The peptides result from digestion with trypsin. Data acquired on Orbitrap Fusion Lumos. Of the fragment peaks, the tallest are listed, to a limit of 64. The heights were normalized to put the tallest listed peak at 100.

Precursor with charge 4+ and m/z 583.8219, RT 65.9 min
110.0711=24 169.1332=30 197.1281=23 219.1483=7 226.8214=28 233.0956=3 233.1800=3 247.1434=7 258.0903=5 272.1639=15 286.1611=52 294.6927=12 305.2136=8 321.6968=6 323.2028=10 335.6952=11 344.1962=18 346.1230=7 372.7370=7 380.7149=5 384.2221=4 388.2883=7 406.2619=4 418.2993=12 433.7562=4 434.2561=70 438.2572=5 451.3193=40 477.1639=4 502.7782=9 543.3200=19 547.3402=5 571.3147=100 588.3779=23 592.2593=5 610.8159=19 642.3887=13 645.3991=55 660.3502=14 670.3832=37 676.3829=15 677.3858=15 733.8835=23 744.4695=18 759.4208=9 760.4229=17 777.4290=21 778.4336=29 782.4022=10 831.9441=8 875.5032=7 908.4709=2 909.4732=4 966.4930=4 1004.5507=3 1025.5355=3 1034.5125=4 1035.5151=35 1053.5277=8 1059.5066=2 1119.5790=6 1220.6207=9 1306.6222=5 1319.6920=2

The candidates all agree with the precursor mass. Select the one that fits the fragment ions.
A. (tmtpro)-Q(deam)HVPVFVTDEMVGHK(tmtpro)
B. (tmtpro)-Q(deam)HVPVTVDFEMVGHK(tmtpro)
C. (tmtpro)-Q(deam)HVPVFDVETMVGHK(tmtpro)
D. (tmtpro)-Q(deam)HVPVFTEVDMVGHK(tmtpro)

Option A.

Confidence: very high, 99%
What each peak is:
m/z 451.3193: y1
m/z 588.3779: y2
m/z 294.6927: y2^2
m/z 645.3991: y3
m/z 323.2028: y3^2
m/z 744.4695: y4
m/z 372.7370: y4^2
m/z 875.5032: y5
m/z 438.2572: y5^2
m/z 1004.5507: y6
m/z 502.7782: y6^2
m/z 1119.5790: y7
m/z 1220.6207: y8
m/z 610.8159: y8^2
m/z 1319.6920: y9
m/z 660.3502: y9^2
m/z 733.8835: y10^2
m/z 831.9441: y12^2
m/z 434.2561: b1
m/z 571.3147: b2
m/z 286.1611: b2^2
m/z 670.3832: b3
m/z 335.6952: b3^2
m/z 384.2221: b4^2
m/z 433.7562: b5^2
m/z 406.2619: a1
m/z 543.3200: a2
m/z 642.3887: a3
m/z 169.1332: VP-CO internal
m/z 197.1281: VP internal
m/z 219.1483: VF-CO internal
m/z 247.1434: VF internal
m/z 344.1962: PVF internal
m/z 346.1230: TDE internal
m/z 477.1639: TDEM internal
m/z 110.0711: imm. H
m/z 305.2136: tag ion